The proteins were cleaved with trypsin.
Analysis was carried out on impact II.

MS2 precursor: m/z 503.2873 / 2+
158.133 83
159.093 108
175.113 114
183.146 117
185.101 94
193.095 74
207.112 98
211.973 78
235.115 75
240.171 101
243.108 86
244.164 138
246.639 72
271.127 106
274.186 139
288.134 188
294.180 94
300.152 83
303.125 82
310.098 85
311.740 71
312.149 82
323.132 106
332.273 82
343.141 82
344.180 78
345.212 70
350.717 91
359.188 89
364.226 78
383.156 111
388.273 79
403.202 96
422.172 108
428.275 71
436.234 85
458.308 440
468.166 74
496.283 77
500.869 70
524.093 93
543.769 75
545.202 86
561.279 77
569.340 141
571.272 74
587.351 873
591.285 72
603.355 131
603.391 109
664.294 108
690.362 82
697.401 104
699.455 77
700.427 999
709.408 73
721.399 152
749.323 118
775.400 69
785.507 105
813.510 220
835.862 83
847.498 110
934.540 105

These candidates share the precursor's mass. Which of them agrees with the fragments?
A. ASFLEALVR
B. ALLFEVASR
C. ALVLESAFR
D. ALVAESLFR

Choice A (ASFLEALVR).

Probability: 99%
Annotation: 274.186 is y2, 288.134 is b3-18, 294.180 is y5(2+), 350.717 is y6(2+), 458.308 is y4, 569.340 is y5-18, 587.351 is y5, 700.427 is y6, 847.498 is y7, 934.540 is y8